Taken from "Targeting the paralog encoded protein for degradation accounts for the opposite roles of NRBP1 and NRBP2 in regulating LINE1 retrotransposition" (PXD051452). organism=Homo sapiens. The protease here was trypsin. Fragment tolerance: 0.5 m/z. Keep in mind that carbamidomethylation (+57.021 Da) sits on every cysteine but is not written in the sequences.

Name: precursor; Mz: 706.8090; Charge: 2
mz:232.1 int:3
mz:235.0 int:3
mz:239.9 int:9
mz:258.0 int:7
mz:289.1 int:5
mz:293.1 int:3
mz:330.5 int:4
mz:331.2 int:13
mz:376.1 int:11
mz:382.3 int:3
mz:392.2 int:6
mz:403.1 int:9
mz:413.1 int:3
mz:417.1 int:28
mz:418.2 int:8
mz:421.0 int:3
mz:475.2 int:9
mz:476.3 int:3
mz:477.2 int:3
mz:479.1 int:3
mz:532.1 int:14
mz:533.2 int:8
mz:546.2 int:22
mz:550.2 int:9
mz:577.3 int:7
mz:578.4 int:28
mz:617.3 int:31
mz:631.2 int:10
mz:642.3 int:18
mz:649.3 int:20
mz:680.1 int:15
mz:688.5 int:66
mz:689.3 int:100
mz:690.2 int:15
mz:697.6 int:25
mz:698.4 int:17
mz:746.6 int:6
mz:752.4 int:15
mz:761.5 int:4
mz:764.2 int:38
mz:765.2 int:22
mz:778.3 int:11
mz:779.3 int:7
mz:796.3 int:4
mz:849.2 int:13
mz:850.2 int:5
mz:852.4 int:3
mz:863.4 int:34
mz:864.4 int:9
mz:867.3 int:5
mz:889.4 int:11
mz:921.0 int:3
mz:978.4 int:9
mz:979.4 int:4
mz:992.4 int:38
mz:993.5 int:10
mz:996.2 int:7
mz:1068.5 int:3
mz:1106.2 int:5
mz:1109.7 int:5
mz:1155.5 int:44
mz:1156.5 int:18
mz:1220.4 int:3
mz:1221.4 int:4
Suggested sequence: [Acetyl]-SQYEVM[Oxidation]AEQNR, probability 0.65
Annotated peaks:
289.1,y_2+
417.1,y_3+
546.2,y_4+
617.3,y_5+
764.2,y_6+
863.4,y_7+
992.4,y_8+
1155.5,y_9+
578.4,y_9++
642.3,y_10++
258.0,b_2+
421.0,b_3+
550.2,b_4+
649.3,b_5+
796.3,b_6+
867.3,b_7+
996.2,b_8+
239.9,b_2-H2O+
403.1,b_3-H2O+
532.1,b_4-H2O+
631.2,b_5-H2O+
778.3,b_6-H2O+
849.2,b_7-H2O+
978.4,b_8-H2O+
1220.4,b_10-H2O+
1221.4,b_10-NH3+
697.6,parent-H2O++
418.2,y_3+ isotope
765.2,y_6+ isotope
864.4,y_7+ isotope
993.5,y_8+ isotope
1156.5,y_9+ isotope